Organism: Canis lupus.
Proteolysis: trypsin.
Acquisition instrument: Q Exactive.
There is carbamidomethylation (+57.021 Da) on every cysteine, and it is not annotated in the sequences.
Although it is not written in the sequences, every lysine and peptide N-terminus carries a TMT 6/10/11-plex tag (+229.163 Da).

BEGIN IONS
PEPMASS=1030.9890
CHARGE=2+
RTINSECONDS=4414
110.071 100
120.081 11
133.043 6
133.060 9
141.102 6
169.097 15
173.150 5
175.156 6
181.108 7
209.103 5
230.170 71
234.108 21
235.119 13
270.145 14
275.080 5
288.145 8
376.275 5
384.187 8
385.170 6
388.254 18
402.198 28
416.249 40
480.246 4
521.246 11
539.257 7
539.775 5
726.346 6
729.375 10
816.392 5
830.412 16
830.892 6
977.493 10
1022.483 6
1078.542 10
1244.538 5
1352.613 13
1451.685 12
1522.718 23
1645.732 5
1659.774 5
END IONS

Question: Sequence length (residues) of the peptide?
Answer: Residue count: 16.

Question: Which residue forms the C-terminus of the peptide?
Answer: Asparagine (N).

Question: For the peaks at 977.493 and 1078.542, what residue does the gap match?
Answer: The separation is 101.049, consistent with threonine (T) at residue mass 101.048.

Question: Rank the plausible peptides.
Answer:
- WPSETFTCNVAHPATN | confident

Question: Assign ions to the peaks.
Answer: [(110.071, "imm(H)"), (120.081, "imm(F)"), (133.043, "imm(C(cam))"), (133.060, "y1"), (141.102, "int PA-28"), (169.097, "int PA"), (181.108, "int AH-28"), (209.103, "int AH"), (230.170, "whole tag"), (234.108, "y2"), (235.119, "int HP"), (270.145, "int PAT"), (275.080, "int CN"), (384.187, "y4-18"), (385.170, "y4-17"), (388.254, "a1"), (402.198, "y4"), (416.249, "b1"), (521.246, "y5-18"), (539.257, "y5"), (729.375, "b4"), (977.493, "b6"), (1022.483, "parent-17^2+"), (1078.542, "b7"), (1352.613, "b9"), (1451.685, "b10"), (1522.718, "b11"), (1645.732, "y15"), (1659.774, "b12")]

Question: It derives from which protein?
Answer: Ig-like domain-containing protein (A0A8I3P3U9), residues 215 to 230; the same sequence is also encoded elsewhere (other genes: 5).

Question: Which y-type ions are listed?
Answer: y1, y2, y4, y5 and y15.

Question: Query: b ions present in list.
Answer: b1, b4, b6, b7, b9, b10, b11 and b12.